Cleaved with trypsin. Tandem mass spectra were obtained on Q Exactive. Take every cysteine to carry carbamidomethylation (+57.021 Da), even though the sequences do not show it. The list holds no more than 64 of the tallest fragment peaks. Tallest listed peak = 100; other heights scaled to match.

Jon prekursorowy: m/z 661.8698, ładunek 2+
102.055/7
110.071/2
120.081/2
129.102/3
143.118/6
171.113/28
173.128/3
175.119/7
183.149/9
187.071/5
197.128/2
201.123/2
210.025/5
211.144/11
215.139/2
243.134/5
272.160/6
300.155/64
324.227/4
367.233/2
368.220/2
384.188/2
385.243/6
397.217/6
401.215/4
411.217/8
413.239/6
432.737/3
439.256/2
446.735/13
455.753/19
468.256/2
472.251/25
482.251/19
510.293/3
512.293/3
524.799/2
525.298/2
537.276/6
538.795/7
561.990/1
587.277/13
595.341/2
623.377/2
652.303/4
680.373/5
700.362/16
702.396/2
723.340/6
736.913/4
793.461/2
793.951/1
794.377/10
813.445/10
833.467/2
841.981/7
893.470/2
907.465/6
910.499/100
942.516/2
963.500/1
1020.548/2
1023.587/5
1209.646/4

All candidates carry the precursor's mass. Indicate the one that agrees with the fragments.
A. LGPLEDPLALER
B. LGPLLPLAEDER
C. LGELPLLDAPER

LGELPLLDAPER, listed as C.

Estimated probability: 99%
Annotated peaks:
175.12	y(1)
401.22	y(3)
472.25	y(4)
587.28	y(5)
700.36	y(6)
813.45	y(7)
910.50	y(8)
455.75	y(8)²⁺
1023.59	y(9)
512.29	y(9)²⁺
1209.65	y(11)
171.11	b(2)
300.16	b(3)
413.24	b(4)
510.29	b(5)
623.38	b(6)
384.19	y(3)-NH3
893.47	y(8)-NH3
143.12	a(2)
272.16	a(3)
385.24	a(4)
183.15	internal-LP-CO
187.07	internal-GE
211.14	internal-LP
215.14	internal-EL-CO
243.13	internal-EL
324.23	internal-LPL
439.26	internal-PLLD
102.06	Imm-E